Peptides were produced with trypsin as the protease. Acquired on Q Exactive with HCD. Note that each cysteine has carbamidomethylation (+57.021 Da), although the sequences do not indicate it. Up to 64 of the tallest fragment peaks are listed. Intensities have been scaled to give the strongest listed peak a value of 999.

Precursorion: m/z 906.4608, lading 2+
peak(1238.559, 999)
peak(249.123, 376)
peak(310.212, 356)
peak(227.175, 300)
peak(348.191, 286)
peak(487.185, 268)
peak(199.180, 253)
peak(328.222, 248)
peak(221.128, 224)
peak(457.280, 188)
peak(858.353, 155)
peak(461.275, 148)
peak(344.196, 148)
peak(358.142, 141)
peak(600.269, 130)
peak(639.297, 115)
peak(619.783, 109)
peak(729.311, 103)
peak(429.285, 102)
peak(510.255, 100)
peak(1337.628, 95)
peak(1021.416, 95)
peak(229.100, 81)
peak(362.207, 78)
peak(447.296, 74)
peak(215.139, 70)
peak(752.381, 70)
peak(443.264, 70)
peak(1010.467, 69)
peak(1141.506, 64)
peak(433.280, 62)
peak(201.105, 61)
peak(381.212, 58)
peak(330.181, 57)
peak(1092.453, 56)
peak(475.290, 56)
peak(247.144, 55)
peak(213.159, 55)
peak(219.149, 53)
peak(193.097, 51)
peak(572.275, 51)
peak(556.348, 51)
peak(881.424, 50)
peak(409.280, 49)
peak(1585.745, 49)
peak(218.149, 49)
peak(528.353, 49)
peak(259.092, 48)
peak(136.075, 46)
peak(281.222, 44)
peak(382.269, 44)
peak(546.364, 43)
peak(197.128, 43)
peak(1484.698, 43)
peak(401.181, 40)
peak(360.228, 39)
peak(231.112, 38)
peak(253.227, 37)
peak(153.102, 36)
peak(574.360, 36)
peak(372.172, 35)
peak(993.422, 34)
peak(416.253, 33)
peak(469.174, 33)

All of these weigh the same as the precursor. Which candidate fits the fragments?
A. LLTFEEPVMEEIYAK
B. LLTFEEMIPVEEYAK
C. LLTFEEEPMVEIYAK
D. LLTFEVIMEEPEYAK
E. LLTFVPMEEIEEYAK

Candidate E. Matched b and y fragment ions: 9 for A, 10 for B, 8 for C, 9 for D and 17 for E.

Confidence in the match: 99%
Fragment annotation:
- y2, 218.149
- y3, 381.212
- y4, 510.255
- y5, 639.297
- y6, 752.381
- y7, 881.424
- y8, 1010.467
- y9, 1141.506
- y10, 1238.559
- y10^2, 619.783
- y11, 1337.628
- y12, 1484.698
- y13, 1585.745
- b2, 227.175
- b3, 328.222
- b4, 475.290
- b5, 574.360
- b3-H2O, 310.212
- b4-H2O, 457.280
- b5-H2O, 556.348
- a2, 199.180
- a4, 447.296
- a5, 546.364
- VP internal, 197.128
- PM-CO internal, 201.105
- LT internal, 215.139
- FV-CO internal, 219.149
- TF-CO internal, 221.128
- PM internal, 229.100
- TF-H2O internal, 231.112
- FV internal, 247.144
- TF internal, 249.123
- EE internal, 259.092
- TFV-H2O internal, 330.181
- FVP internal, 344.196
- TFV internal, 348.191
- PME internal, 358.142
- LTF internal, 362.207
- LTFV internal, 461.275
- PMEE internal, 487.185
- PMEEI internal, 600.269
- PMEEIE internal, 729.311
- immonium Y, 136.075